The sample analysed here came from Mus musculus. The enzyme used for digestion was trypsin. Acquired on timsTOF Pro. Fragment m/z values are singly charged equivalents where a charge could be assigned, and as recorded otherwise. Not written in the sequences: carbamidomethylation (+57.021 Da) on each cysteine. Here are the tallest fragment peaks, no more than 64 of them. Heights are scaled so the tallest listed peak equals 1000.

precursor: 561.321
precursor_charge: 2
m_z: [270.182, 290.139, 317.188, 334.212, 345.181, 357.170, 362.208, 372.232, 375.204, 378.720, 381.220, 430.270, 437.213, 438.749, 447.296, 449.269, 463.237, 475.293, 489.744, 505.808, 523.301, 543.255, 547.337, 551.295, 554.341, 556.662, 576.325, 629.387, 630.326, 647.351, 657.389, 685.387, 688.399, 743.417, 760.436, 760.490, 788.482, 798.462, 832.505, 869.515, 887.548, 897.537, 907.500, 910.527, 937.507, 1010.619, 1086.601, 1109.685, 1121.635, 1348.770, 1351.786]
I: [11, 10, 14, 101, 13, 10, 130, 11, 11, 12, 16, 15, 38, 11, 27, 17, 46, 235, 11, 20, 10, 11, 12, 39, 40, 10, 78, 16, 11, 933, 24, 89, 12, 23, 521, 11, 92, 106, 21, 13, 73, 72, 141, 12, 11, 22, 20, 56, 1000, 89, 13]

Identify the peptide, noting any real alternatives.
K(hib)FLPLFDR
Probability: 0.90

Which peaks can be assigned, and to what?
a2 at 334.212, b2-NH3 at 345.181, b2 at 362.208, y3 at 437.213, a3 at 447.296, b3 at 475.293, b4-H2O at 554.341, y5-NH3 at 630.326, y5 at 647.351, y6-NH3 at 743.417, y6 at 760.436, b6 at 832.505, y7 at 907.500, parent at 1121.635